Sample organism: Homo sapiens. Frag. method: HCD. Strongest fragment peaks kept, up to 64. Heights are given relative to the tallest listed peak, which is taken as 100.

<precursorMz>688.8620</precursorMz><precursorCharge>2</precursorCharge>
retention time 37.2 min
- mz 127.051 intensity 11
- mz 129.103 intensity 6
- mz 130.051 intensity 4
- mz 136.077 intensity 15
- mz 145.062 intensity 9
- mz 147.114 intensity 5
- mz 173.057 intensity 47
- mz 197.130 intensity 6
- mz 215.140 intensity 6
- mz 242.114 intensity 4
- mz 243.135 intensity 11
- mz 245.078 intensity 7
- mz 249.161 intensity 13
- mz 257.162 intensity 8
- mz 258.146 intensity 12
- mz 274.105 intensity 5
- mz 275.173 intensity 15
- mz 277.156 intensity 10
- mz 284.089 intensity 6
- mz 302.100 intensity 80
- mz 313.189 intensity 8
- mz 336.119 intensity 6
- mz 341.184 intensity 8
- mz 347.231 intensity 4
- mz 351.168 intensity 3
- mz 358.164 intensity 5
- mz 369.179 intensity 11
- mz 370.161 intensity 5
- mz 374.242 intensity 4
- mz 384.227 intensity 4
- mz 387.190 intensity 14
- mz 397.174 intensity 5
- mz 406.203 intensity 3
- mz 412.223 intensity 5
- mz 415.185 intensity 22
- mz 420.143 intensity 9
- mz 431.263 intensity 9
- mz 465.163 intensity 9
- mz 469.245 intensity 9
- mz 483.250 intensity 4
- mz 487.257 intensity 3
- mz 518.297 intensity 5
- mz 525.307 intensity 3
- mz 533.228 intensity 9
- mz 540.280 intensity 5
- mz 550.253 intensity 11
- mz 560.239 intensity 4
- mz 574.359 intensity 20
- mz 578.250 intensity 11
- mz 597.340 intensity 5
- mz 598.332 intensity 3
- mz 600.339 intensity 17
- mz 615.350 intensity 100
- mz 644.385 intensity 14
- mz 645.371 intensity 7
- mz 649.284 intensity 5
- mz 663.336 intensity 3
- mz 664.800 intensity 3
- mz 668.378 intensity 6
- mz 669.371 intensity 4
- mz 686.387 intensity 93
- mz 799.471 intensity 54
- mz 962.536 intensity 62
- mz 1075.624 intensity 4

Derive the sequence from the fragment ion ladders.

The precursor ion at m/z 688.8620 carries charge 2+, so its neutral mass is 1375.709 Da.

y ions read from the C-terminal end; the starting point is water plus a proton (19.018):
y1 147.114: +128.096 = K
y2 275.173: +128.059 = Q
y3 374.242: +99.069 = V
y4 431.263: +57.021 = G
y5 518.297: +87.034 = S
y6 615.350: +97.053 = P
y7 686.387: +71.037 = A
y8 799.471: +113.084 = L/I
y9 962.536: +163.065 = Y
y10 1075.624: +113.088 = L/I
Gap from the last y ion to MH+: 301.09 = a gap (could be D + W, in either order)

Start at 1.007 (a proton) and follow the b series from the N-terminus:
b2 173.057: +172.050 = a gap (could be D + G, in either order)
b3 302.100: +129.043 = E
b4 415.185: +113.085 = L/I
b5 578.250: +163.065 = Y

Sequence with mass gaps: [172.050 Da]ELYLAPSGVQK. Mass does not tell L from I, so L stands for either.

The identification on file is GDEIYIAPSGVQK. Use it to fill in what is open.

172.050 Da is GD, whose residues add up to 172.048.
Its calculated mass is 1375.698 Da, and the precursor gives 1375.709.

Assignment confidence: 99%
What each peak is: [(129.10, "y1-H2O"), (136.08, "imm Y"), (145.06, "a2"), (147.11, "y1"), (173.06, "b2"), (215.14, "int(EI-CO)"), (242.11, "int(PSG)"), (243.14, "int(EI)"), (245.08, "int(DE)"), (249.16, "int(IY-CO)"), (257.16, "y2-H2O"), (258.15, "y2-NH3"), (274.11, "a3"), (275.17, "y2"), (277.16, "int(IY)"), (284.09, "b3-H2O"), (302.10, "b3"), (341.18, "int(PSGV)"), (358.16, "int(DEI)"), (374.24, "y3"), (387.19, "a4"), (397.17, "b4-H2O"), (415.19, "b4"), (431.26, "y4"), (469.25, "int(PSGVQ)"), (518.30, "y5"), (550.25, "a5"), (560.24, "b5-H2O"), (578.25, "b5"), (597.34, "y6-H2O"), (615.35, "y6"), (668.38, "y7-H2O"), (686.39, "y7"), (799.47, "y8"), (962.54, "y9"), (1075.62, "y10")]